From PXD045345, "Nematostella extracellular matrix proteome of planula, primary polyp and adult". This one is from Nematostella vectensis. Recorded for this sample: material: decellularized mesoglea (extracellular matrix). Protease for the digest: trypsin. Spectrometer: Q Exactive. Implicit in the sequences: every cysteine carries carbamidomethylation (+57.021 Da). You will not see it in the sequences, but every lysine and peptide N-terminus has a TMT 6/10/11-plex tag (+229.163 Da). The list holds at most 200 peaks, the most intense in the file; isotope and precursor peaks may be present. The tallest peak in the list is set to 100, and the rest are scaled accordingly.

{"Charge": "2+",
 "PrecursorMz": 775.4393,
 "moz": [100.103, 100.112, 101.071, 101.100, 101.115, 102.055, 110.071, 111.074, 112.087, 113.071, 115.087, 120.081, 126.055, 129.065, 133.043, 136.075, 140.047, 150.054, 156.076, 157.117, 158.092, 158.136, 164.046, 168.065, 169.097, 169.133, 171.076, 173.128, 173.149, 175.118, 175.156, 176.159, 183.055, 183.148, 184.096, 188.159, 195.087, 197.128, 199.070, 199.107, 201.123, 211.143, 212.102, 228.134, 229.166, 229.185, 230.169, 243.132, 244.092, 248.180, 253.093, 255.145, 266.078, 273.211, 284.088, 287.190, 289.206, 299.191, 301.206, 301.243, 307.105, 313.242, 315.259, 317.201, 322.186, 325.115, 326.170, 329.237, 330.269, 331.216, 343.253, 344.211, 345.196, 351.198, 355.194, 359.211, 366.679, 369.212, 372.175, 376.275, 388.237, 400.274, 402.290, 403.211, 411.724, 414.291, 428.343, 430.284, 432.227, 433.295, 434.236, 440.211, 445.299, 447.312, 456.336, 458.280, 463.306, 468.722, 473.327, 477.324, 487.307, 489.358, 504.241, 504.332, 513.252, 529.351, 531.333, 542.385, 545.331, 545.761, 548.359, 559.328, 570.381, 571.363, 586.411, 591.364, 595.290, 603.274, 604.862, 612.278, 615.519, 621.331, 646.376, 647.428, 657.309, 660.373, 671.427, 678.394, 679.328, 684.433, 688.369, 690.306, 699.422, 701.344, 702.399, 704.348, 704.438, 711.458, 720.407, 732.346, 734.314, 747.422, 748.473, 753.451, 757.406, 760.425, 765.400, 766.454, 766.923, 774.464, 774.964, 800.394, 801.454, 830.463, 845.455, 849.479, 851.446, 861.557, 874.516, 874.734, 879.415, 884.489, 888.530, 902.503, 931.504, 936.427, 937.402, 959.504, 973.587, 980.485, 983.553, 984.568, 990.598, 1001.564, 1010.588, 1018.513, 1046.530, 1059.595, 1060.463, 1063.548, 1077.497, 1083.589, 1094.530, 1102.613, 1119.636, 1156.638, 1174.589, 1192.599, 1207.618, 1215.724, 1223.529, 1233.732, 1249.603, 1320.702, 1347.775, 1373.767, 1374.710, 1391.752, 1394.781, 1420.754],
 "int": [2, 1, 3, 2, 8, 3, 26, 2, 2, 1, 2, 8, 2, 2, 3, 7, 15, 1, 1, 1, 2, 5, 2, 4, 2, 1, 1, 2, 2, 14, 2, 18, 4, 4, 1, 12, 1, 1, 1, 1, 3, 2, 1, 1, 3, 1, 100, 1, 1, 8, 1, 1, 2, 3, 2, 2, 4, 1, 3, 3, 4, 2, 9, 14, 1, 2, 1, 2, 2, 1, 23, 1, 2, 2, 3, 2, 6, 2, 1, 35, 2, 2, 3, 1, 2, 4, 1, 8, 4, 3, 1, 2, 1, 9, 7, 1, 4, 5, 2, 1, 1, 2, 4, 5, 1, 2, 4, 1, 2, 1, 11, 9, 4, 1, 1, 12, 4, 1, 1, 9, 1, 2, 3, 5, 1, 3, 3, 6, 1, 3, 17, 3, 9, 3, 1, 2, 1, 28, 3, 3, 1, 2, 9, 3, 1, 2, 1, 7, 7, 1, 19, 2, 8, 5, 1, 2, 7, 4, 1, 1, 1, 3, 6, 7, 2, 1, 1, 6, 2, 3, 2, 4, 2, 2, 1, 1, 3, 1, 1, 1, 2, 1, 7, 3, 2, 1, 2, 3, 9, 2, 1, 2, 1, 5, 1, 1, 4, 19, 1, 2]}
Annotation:
| m/z | ion |
|---|---|
| 376.275 | y1 |
| 504.332 | y2 |
| 591.364 | y3 |
| 720.407 | y4 |
| 851.446 | y5 |
| 980.485 | y6 |
| 1094.530 | y7 |
| 1207.618 | y8 |
| 343.253 | b1 |
| 456.336 | b2 |
| 570.381 | b3 |
| 699.422 | b4 |
| 830.463 | b5 |
| 959.504 | b6 |
| 1046.530 | b7 |
| 1174.589 | b8 |
| 487.307 | y2-NH3 |
| 702.399 | y4-H2O |
| 1077.497 | y7-NH3 |
| 315.259 | a1 |
| 428.343 | a2 |
| 542.385 | a3 |
| 671.427 | a4 |
| 931.504 | a6 |
| 766.923 | precursor-NH3 2+ |
| 101.071 | imm(Q) |
| 102.055 | imm(E) |
| 230.169 | intact tag |
Rank 1: LLNEMESQK - firm
Intensity explained: 31%; Bonds covered: 8 of 8; Source protein: Centrosomal protein POC5 (NEMVEDRAFT_v1g246342, A7SNC0); Species: Nematostella vectensis; Order taken from the database: none